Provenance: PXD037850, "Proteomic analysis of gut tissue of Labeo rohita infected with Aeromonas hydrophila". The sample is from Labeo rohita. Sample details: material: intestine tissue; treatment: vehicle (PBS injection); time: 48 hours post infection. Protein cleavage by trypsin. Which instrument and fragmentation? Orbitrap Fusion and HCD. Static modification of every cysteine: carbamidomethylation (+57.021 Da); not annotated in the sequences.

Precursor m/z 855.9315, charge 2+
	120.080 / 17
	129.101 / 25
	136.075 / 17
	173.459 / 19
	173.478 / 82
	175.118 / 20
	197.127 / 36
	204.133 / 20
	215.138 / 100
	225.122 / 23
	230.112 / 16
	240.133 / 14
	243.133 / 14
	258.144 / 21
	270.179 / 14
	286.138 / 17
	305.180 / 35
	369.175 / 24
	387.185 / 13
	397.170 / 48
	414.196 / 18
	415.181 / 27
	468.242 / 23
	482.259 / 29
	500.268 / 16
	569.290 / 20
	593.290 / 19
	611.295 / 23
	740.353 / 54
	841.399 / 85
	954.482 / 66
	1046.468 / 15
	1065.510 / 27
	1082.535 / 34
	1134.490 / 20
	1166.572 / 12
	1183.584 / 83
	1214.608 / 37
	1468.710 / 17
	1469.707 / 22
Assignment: EIN(deam)GITQLTGNTYTGK, probability 0.98
PTMs: deamidation on N3; Calculated mass: 1709.8472 Da; Backbone bonds with an ion: 11 of 15; Protein's organism: Labeo rohita; Stretches of unproven order: E1-I2, N3-G4, G10-N11, G15-K16
What each peak is: 129.10 is y1-H2O, 136.08 is Imm-Y, 204.13 is y2, 215.14 is a2, 225.12 is b2-H2O, 230.11 is internal-TQ, 243.13 is b2, 286.14 is internal-IN(deam)G, 305.18 is y3, 387.19 is a4, 397.17 is b4-H2O, 415.18 is b4, 468.24 is y4, 569.29 is y5, 611.30 is b6-H2O, 740.35 is y7, 841.40 is y8, 954.48 is y9, 1065.51 is y10-NH3, 1082.54 is y10, 1183.58 is y11, 1468.71 is y14, 1469.71 is y14 iso1